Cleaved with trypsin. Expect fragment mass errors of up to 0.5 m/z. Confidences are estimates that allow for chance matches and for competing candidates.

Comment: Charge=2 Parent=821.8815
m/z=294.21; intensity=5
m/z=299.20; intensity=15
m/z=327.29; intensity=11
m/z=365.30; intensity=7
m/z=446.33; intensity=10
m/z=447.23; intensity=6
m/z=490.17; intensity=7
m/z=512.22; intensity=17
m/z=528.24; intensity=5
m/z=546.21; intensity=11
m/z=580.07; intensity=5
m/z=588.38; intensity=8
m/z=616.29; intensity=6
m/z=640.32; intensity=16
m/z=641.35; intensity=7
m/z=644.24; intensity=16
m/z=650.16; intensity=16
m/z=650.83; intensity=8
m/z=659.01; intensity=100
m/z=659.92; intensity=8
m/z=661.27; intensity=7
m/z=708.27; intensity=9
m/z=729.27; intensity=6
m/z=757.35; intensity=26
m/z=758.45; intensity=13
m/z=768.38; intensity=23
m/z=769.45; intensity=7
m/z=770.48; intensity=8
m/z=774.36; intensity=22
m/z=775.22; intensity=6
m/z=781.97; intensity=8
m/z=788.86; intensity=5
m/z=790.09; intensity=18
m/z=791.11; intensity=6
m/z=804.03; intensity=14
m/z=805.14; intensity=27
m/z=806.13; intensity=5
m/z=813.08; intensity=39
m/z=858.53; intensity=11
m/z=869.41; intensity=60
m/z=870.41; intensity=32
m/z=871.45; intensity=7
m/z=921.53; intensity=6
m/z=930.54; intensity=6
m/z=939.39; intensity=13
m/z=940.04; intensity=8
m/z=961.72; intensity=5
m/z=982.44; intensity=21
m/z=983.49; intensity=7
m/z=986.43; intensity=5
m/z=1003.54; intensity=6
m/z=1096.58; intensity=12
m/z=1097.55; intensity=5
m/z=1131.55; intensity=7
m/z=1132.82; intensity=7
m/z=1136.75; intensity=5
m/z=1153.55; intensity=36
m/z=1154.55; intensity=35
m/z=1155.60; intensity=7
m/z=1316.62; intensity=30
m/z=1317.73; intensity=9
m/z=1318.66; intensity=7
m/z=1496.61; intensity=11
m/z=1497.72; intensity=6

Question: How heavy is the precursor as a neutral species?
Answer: 1641.748 Da, obtained as 2 × (m/z − 1.00728).

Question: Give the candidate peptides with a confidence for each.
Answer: YYYGNLTQQM[Oxidation]AFK
Confidence: 99%

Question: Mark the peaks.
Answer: 294.21: y2+, 299.20: a2+, 327.29: b2+, 365.30: y3+, 490.17: b3+, 512.22: y4+, 640.32: y5+, 641.35: y5+ M+1, 644.24: b5-NH3+, 659.01: y11++, 661.27: b5+, 757.35: b6-NH3+, 758.45: b6-NH3+ M+1, 768.38: y6+, 769.45: y6+ M+1, 774.36: b6+, 775.22: b6+ M+1, 813.08: prec-H2O++, 869.41: y7+, 870.41: y7+ M+1, 982.44: y8+, 983.49: y8+ M+1, 986.43: b8-NH3+, 1003.54: b8+, 1096.58: y9+, 1097.55: y9+ M+1, 1131.55: b9+, 1153.55: y10+, 1316.62: y11+, 1317.73: y11+ M+1, 1496.61: b12+, 1497.72: b12+ M+1

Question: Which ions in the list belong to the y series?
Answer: y2, y3, y4, y5, y6, y7, y8, y9, y10 and y11.